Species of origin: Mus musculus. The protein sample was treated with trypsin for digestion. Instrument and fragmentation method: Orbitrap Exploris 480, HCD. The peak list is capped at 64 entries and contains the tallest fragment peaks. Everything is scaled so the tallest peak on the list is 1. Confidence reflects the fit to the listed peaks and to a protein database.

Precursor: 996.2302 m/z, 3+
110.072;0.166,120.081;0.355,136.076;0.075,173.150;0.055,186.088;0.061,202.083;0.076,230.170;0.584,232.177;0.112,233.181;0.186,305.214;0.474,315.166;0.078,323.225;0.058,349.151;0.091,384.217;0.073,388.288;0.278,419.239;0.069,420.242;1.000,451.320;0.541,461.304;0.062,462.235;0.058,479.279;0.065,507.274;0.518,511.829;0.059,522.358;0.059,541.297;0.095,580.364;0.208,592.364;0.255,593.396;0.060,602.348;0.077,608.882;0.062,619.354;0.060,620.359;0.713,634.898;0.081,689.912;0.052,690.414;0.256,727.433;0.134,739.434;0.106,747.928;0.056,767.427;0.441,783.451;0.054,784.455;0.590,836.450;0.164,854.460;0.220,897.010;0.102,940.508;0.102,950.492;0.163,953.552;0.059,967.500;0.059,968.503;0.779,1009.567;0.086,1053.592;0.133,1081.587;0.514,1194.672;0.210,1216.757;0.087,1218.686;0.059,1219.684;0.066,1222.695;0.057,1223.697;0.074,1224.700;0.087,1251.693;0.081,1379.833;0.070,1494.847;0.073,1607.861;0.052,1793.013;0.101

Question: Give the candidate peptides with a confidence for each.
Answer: [TMTpro]-DSIFSNLIGQLDYK[TMTpro]GFEK[TMTpro], near certain

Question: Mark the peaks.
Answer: b1 (420.24) | b6 (968.50) | b3 (620.36) | y4 (784.46) | y1 (451.32) | b2 (507.27) | b7 (1081.59) | tag ion (305.21) | b4 (767.43) | F immonium (120.08) | y6(2+) (690.41) | a3 (592.36) | b5 (854.46) | b8 (1194.67) | y2 (580.36) | b5-H2O (836.45) | b6-H2O (950.49) | y3 (727.43) | a7 (1053.59) | a4 (739.43) | a6 (940.51) | y10(2+) (897.01) | y10 (1793.01) | int FSN (349.15) | y5 (1216.76) | a9 M+1 (1224.70) | b9 (1251.69) | int SNL (315.17) | b3-H2O (602.35) | int SN (202.08) | Y immonium (136.08) | a9 (1223.70) | y7 (1494.85) | y4-NH3(2+) (384.22) | y6 (1379.83) | a2 (479.28) | y5(2+) (608.88) | int GQ (186.09) | y11(2+) (953.55) | int IFSN (462.24) | y7(2+) (747.93) | b12 (1607.86)